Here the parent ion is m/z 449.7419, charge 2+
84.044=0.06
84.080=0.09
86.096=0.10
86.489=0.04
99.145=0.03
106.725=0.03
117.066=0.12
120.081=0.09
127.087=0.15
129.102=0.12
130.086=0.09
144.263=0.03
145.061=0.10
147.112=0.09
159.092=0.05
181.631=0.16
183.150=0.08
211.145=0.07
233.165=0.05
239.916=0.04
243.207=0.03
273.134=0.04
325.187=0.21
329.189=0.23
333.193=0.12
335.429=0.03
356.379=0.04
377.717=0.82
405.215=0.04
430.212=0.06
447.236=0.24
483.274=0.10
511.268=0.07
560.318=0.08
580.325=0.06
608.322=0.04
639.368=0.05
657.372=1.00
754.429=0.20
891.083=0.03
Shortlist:
- SGPPINWK: confident
Modifications: none
Chemical formula: C42H63N11O11
Error: -1.8 ppm
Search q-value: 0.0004
Observed mass: 897.469 Da
Annotation:
  147.112 y(1)+
  333.193 y(2)+
  447.236 y(3)+
  560.318 y(4)+
  657.372 y(5)+
  329.189 y(5)++
  754.429 y(6)+
  377.717 y(6)++
  145.061 b(2)+
  129.102 y(1)-H2O+
  130.086 y(1)-NH3+
  430.212 y(3)-NH3+
  117.066 a(2)+
  183.150 internal PI-CO
  211.145 internal PI
  325.187 internal PIN
  511.268 internal PINW
  608.322 internal PPINW
  84.080 imm K-NH3
  86.096 imm L/I
  159.092 imm W

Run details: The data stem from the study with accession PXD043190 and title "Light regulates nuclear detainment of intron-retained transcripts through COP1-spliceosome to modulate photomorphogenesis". Sample: Arabidopsis thaliana. Recorded for this sample: genotype: DCS1 overexpression (YFP tag); treatment: immunoprecipitation bait DCS1 (YFP tag). The proteins underwent trypsin digestion. The spectra come from Orbitrap Fusion, and fragmentation was by HCD.